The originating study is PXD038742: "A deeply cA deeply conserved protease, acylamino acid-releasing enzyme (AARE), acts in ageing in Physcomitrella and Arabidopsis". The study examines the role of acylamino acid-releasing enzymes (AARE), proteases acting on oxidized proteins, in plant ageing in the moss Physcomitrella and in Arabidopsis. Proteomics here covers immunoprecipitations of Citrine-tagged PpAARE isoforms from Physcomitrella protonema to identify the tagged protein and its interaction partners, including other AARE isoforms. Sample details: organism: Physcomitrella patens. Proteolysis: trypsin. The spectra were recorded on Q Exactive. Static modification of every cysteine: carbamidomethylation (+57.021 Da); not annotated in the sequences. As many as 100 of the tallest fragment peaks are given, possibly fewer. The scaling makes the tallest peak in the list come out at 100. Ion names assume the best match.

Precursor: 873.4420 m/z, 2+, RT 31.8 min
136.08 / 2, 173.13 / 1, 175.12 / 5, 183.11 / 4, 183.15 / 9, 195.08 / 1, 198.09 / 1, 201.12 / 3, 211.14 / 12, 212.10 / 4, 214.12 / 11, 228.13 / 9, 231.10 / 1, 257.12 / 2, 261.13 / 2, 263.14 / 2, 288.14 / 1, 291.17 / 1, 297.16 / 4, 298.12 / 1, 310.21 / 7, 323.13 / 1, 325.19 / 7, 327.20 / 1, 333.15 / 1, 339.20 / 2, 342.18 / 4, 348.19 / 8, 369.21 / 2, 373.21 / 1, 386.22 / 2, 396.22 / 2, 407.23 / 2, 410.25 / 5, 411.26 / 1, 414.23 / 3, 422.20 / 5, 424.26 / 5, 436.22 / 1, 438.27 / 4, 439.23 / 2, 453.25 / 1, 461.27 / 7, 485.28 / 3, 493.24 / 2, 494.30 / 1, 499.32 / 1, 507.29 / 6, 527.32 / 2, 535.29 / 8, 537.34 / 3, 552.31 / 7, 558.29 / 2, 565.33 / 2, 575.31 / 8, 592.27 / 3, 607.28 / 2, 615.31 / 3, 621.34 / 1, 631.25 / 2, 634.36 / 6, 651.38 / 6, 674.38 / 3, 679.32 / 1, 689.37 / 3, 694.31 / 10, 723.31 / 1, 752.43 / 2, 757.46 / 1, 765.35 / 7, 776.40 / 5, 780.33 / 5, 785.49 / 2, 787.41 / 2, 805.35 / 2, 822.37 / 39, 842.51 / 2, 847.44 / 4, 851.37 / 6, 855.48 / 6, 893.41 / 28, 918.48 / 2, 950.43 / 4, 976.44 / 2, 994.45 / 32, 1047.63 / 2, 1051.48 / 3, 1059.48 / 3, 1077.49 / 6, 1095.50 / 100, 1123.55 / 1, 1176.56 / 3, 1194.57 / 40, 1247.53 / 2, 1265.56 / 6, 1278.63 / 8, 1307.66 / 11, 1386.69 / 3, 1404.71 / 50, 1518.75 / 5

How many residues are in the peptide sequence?
Number of residues: 19.

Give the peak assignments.
ion	m/z
y12	1095.50
y15	1404.71
y13	1194.57
y9	822.37
y11	994.45
y10	893.41
int(PL)	211.14
int(VN)	214.12
y14	1307.66
y7	694.31
int(PL-CO)	183.15
b3	228.13
b6-NH3	535.29
int(NPL)	325.19
y8	765.35
b6	552.31
int(PLV)	310.21
b7	651.38
b7-NH3	634.36
y12-H2O	1077.49
b5-NH3	422.20
y1	175.12
y16	1518.75
int(VNPL)	424.26
b4	342.18
int(NP)	212.10
int(VT-H2O)	183.11
y13-H2O	1176.56
y15-H2O	1386.69
int(VT)	201.12
y6	607.28
y5	493.24
b5	439.23
y11-H2O	976.44
y9-NH3	805.35
b8	752.43
int(VTTA)	373.21
int(PLVT)	411.26
int(VT-CO)	173.13

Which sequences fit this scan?
GAVNPLVTTAGASNSSGSR
P(correct): 99%

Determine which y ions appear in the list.
y1, y5, y6, y7, y8, y9, y10, y11, y12, y13, y14, y15 and y16.

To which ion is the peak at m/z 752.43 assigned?
m/z 752.43 is assigned as b8, that is, the first 8 residues (GAVNPLVT), charge 1+.